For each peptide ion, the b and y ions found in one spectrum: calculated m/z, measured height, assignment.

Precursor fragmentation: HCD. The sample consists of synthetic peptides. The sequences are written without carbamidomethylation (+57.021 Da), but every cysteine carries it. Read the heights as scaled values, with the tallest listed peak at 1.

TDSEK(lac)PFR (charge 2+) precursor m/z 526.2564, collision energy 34
950.458 <0.23> y7
835.431 <1.00> y6
748.399 <0.26> y5
633.273 <0.01> b5
619.356 <0.58> y4
433.157 <0.02> b4
419.240 <0.98> y3
418.219 <0.01> y6²⁺
374.703 <0.01> y5²⁺
322.187 <0.04> y2
310.182 <0.05> y4²⁺
304.114 <0.06> b3
217.082 <0.42> b2
175.119 <0.21> y1

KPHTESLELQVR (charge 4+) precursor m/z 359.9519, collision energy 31
1035.547 <0.01> b9
922.463 <0.15> b8
793.420 <0.24> b7
680.336 <0.27> b6
644.373 <0.01> y5
606.323 <0.01> y10²⁺
593.304 <0.05> b5
582.306 <0.03> b10²⁺
518.277 <0.11> b9²⁺
515.330 <0.24> y4
487.269 <0.01> y8²⁺
464.262 <0.01> b4
461.735 <0.55> b8²⁺
422.748 <0.01> y7²⁺
402.246 <1.00> y3
397.214 <0.35> b7²⁺
379.232 <0.01> y6²⁺
363.214 <0.05> b3
340.672 <0.16> b6²⁺
308.159 <0.02> b8³⁺
297.156 <0.03> b5²⁺
274.187 <0.87> y2
265.145 <0.01> b7³⁺
258.169 <0.09> y4²⁺
232.634 <0.01> b4²⁺
226.155 <0.14> b2
201.627 <0.02> y3²⁺
175.119 <0.48> y1
137.597 <0.02> y2²⁺

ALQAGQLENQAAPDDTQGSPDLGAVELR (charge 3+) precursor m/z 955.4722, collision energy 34
1669.803 <0.13> y16
1457.723 <0.04> y14
1342.696 <0.09> y13
1241.648 <0.10> y12
1212.585 <0.02> y23²⁺
1195.607 <0.07> b12
1124.569 <0.08> b11
1113.590 <0.70> y11
1056.568 <0.18> y10
1053.532 <0.03> b10
969.536 <1.00> y9
872.484 <0.12> y8
870.924 <0.03> y17²⁺
835.405 <0.15> y16²⁺
811.431 <0.07> b8
757.457 <0.42> y7
682.388 <0.06> b7
644.373 <0.31> y6
587.351 <0.07> y5
569.304 <0.08> b6
516.314 <0.09> y4
485.272 <0.09> y9²⁺
441.246 <0.06> b5
417.246 <0.09> y3
384.224 <0.09> b4
313.187 <0.13> b3
288.203 <0.21> y2
185.128 <0.07> b2
175.119 <0.19> y1

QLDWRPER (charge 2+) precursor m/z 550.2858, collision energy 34
971.506 <0.01> y7
925.453 <0.07> b7
858.422 <0.03> y6
699.357 <0.02> b5
463.230 <0.01> b7²⁺
429.714 <0.05> y6²⁺
401.214 <0.23> y3
372.201 <1.00> y5²⁺
357.177 <0.01> b3
279.161 <0.02> y4²⁺
242.150 <0.02> b2
175.119 <0.44> y1

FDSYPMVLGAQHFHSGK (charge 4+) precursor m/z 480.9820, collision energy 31
1081.554 <0.04> y10
968.470 <0.14> y9
953.444 <0.02> b8
911.448 <0.03> y8
840.411 <0.01> y7
840.360 <0.06> b7
741.291 <0.10> b6
712.353 <0.29> y6
704.861 <0.09> y13²⁺
656.335 <0.09> y12²⁺
610.251 <0.19> b5
590.815 <0.33> y11²⁺
544.254 <0.01> b14³⁺
541.281 <0.80> y10²⁺
513.198 <0.10> b4
484.738 <1.00> y9²⁺
470.243 <0.74> y13³⁺
456.228 <0.23> y8²⁺
428.225 <0.17> y4
420.709 <0.10> y7²⁺
361.189 <0.10> y10³⁺
356.680 <0.02> y6²⁺
350.135 <0.15> b3
304.488 <0.03> y8³⁺
291.166 <0.25> y3
288.150 <0.05> y5²⁺
263.103 <0.16> b2
238.122 <0.04> y6³⁺
204.134 <0.18> y2
147.113 <0.32> y1

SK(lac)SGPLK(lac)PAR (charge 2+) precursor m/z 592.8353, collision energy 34
897.515 <1.00> y8
842.462 <0.01> b7
810.483 <0.32> y7
753.462 <0.18> y6
656.409 <0.02> y5
642.346 <0.01> b6
549.319 <0.01> y9²⁺
543.325 <0.07> y4
432.209 <0.01> b4
405.745 <0.01> y7²⁺
377.235 <0.03> y6²⁺
375.187 <0.11> b3
343.209 <0.30> y3
288.155 <0.23> b2
246.156 <0.01> y2
175.119 <0.09> y1

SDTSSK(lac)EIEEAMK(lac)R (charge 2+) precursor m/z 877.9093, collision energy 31
1667.779 <0.01> y13
1552.752 <0.02> y12
1451.705 <0.07> y11
1364.673 <0.26> y10
1277.641 <0.31> y9
1249.543 <0.01> b11
1178.506 <0.01> b10
1077.525 <1.00> y8
1049.463 <0.03> b9
948.482 <0.87> y7
920.421 <0.05> b8
835.398 <0.97> y6
834.393 <0.01> y13²⁺
807.337 <0.12> b7
706.355 <0.59> y5
682.840 <0.01> y10²⁺
678.294 <0.09> b6
639.324 <0.12> y9²⁺
577.313 <0.59> y4
506.276 <0.27> y3
478.178 <0.07> b5
404.172 <0.02> b7²⁺
391.146 <0.16> b4
375.235 <0.32> y2
304.114 <0.24> b3
203.066 <0.37> b2
175.119 <0.50> y1

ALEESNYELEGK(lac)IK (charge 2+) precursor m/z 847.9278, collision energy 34
1510.727 <0.17> y12
1381.685 <0.26> y11
1252.642 <0.51> y10
1165.610 <0.25> y9
1051.567 <0.51> y8
888.504 <0.57> y7
759.461 <0.55> y6
646.377 <0.52> y5
526.287 <0.56> y8²⁺
517.334 <0.87> y4
460.313 <0.14> y3
443.214 <0.12> b4
314.171 <0.30> b3
260.197 <0.29> y2
185.128 <1.00> b2
147.113 <0.37> y1

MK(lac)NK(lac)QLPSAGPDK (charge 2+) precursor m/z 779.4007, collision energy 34
1226.638 <0.34> y11
1112.595 <0.17> y10
912.479 <0.14> y9
887.466 <0.05> b6
784.420 <0.30> y8
774.381 <0.04> b5
713.880 <0.02> y12²⁺
671.336 <1.00> y7
646.323 <0.12> b4
574.283 <0.07> y6
487.251 <0.15> y5
446.207 <0.12> b3
416.214 <0.28> y4
359.193 <0.11> y3
332.164 <0.25> b2
262.140 <0.02> y2
147.113 <0.04> y1

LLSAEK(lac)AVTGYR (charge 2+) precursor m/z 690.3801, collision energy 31
1266.669 <0.04> y11
1205.641 <0.01> b11
1153.585 <1.00> y10
1066.553 <0.25> y9
1042.578 <0.01> b10
995.516 <0.33> y8
884.509 <0.01> b8
866.473 <0.36> y7
714.403 <0.03> b6
666.357 <0.56> y6
633.838 <0.02> y11²⁺
603.324 <0.01> b11²⁺
595.320 <0.33> y5
577.296 <0.04> y10²⁺
533.780 <0.02> y9²⁺
514.287 <0.05> b5
498.261 <0.04> y8²⁺
496.251 <0.46> y4
493.282 <0.01> b9²⁺
433.740 <0.03> y7²⁺
395.204 <0.28> y3
393.224 <0.01> b7²⁺
385.245 <0.04> b4
338.182 <0.06> y2
314.207 <0.22> b3
227.175 <0.43> b2
175.119 <0.29> y1

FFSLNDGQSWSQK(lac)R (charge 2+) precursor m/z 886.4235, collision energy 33
1477.703 <0.49> y12
1390.671 <0.24> y11
1277.587 <0.91> y10
1163.544 <0.58> y9
1048.517 <1.00> y8
991.496 <0.23> y7
863.437 <0.84> y6
776.405 <0.41> y5
609.303 <0.03> b5
590.326 <0.67> y4
503.294 <0.18> y3
382.176 <0.34> b3
375.235 <0.18> y2
295.144 <0.46> b2
175.119 <0.35> y1

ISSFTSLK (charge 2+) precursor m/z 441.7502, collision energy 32
682.377 <0.54> y6
595.345 <0.52> y5
536.271 <0.21> b5
448.277 <0.21> y4
435.224 <0.06> b4
347.229 <0.10> y3
288.155 <0.11> b3
260.197 <0.10> y2
201.123 <0.10> b2
147.113 <1.00> y1

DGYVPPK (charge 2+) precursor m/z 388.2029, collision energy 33
660.372 <0.01> y6
603.350 <0.01> y5
440.287 <0.11> y4
435.187 <0.01> b4
341.218 <1.00> y3
336.119 <0.08> b3
244.166 <0.50> y2
220.647 <0.01> y4²⁺
173.056 <0.06> b2
147.113 <0.10> y1

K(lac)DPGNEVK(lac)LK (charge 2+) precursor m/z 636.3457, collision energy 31
1125.579 <0.01> b9
1071.568 <0.06> y9
1012.495 <0.01> b8
956.541 <1.00> y8
859.488 <0.22> y7
812.378 <0.06> b7
802.467 <0.05> y6
713.310 <0.01> b6
688.424 <0.05> y5
563.293 <0.02> b9²⁺
559.381 <0.09> y4
536.288 <0.03> y9²⁺
478.774 <0.95> y8²⁺
470.225 <0.08> b4
460.313 <0.17> y3
413.203 <0.04> b3
401.737 <0.01> y6²⁺
344.716 <0.01> y5²⁺
316.150 <0.57> b2
260.197 <0.08> y2
147.113 <0.16> y1